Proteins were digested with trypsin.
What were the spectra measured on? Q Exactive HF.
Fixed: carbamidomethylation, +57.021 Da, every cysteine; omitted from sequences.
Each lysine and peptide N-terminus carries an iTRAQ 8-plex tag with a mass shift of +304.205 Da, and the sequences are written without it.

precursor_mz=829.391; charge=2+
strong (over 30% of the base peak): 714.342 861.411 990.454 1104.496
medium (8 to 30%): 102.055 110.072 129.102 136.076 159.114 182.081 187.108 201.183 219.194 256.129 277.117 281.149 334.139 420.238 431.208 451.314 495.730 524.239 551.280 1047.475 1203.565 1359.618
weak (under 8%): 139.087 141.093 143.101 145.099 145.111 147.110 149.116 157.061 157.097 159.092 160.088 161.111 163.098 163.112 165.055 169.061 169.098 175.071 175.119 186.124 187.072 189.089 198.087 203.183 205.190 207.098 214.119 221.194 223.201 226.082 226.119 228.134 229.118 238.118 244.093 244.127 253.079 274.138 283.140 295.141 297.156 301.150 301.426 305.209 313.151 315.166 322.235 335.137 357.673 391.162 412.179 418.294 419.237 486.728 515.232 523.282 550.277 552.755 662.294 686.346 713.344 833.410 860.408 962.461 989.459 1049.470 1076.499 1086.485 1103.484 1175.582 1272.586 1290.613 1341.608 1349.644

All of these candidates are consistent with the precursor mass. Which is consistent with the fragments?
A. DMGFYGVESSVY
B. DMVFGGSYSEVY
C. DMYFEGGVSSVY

Answer: C
Matched ions (b and y): 6 for A, 4 for B and 10 for C.

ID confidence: very strong, 99%
Peak identities: 182.08 is y1, 281.15 is y2, 420.24 is b1, 551.28 is b2, 714.34 is b3, 861.41 is b4, 990.45 is b5, 1047.48 is b6, 1104.50 is b7, 1203.57 is b8, 1086.49 is b7-H2O, 1272.59 is b9-H2O, 1359.62 is b10-H2O, 523.28 is a2, 686.35 is a3, 962.46 is a5, 1076.50 is a7, 129.10 is int(GV-CO), 157.06 is int(SS-H2O), 157.10 is int(GV), 159.11 is int(VS-CO), 169.06 is int(EG-H2O), 169.10 is int(VS-H2O), 175.07 is int(SS), 187.07 is int(EG), 187.11 is int(VS), 214.12 is int(GGV), 226.08 is int(EGG-H2O), 226.12 is int(GVS-H2O), 244.09 is int(EGG), 244.13 is int(GVS), 256.13 is int(VSS-H2O), 274.14 is int(VSS), 277.12 is int(FE), 301.15 is int(GGVS), 334.14 is int(FEG), 391.16 is int(FEGG), 102.06 is imm E, 136.08 is imm Y